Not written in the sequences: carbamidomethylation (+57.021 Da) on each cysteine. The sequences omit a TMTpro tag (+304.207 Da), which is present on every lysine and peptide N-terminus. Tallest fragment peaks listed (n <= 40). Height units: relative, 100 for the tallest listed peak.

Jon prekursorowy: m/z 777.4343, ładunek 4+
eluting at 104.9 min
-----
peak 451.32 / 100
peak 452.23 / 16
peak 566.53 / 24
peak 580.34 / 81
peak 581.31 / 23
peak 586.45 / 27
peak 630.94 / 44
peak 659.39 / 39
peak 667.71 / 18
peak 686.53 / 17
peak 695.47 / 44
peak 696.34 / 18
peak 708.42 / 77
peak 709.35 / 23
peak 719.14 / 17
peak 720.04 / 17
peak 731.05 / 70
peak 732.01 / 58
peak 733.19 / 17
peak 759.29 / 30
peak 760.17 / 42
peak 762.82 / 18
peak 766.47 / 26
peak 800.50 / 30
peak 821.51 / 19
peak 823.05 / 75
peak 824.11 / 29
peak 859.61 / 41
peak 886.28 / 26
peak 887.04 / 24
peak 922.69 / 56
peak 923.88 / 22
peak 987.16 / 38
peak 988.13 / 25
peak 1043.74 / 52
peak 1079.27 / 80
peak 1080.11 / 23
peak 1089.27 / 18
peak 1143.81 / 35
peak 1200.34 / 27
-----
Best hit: QLLLSADSGAEAALQAELAEIQEK (prob. 0.99)
PTMs: only the fixed ones; Calculated monoisotopic mass: 3105.7055 Da; Bond coverage: 13 of 23; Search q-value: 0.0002; Source protein: Nesprin-1 (SYNE1, Q8NF91); Measured neutral mass: 3105.708 Da; Residues the ladder does not order: Q1-L3, L4-A6, D7-A12, Q15-A16
Assigned peaks: 451.32 y1, 452.23 y1+i, 580.34 y2, 581.31 y2+i, 659.39 b3, 708.42 y3, 709.35 y3+i, 731.05 b12(2+), 766.47 b13(2+), 821.51 y4, 823.05 b14(2+), 859.61 y13(2+) or b5, 922.69 b16(2+), 987.16 b17(2+), 1043.74 b18(2+), 1079.27 b19(2+), 1089.27 y18(2+), 1143.81 b20(2+), 1200.34 b21(2+)

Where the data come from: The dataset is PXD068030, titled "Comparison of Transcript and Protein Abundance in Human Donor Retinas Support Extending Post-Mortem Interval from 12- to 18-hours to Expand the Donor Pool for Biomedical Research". Sampled organism(s): Homo sapiens. Recorded for this sample: material: retina (macular punch inferior to fovea); mixed in multiplex: post-mortem interval 12 h and 18 h, 7 donors; fraction: high pH fraction 24% acetonitrile. Proteins were proteolysed with trypsin. The fragmentation method was CID, and the measurements were made on Orbitrap Eclipse. Fragments were measured at unit resolution, so match them within 0.5 m/z.